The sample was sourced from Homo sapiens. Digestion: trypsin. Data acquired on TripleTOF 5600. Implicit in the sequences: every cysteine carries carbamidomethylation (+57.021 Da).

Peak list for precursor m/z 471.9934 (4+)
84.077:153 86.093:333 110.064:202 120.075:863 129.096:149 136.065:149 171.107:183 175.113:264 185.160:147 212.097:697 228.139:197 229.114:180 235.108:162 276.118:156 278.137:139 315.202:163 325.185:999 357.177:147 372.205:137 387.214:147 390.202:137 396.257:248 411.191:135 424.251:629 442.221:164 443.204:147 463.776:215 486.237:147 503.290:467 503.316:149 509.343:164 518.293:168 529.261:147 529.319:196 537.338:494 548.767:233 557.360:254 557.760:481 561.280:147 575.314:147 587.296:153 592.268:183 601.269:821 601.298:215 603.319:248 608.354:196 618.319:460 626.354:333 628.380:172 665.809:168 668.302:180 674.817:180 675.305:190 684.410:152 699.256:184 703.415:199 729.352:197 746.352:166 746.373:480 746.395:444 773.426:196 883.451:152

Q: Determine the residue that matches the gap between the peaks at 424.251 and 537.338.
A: The gap amounts to 113.087; the matching residue is leucine or isoleucine (L/I) at residue mass 113.084.

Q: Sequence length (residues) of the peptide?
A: It has 17 residues.

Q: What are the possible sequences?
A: PNIVLFSGSSHQDLSQR
Chance of being right: 0.99

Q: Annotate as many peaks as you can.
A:
325.185	b3
357.177	internal QDL
372.205	y3-H2O
396.257	a4
424.251	b4
442.221	y7++
503.290	y4
509.343	a5
529.261	y9++
537.338	b5
548.767	y10-H2O++
557.760	y10++
561.280	b11-H2O++
592.268	y11-H2O++
601.298	y5-NH3
618.319	y5
665.809	y12-H2O++
674.817	y12++
684.410	b6
729.352	y6-NH3
746.373	y6
883.451	y7

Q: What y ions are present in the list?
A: y4, y5, y6, y7, y9, y10 and y12.

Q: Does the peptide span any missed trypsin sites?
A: No, none.

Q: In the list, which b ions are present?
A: b3, b4, b5 and b6.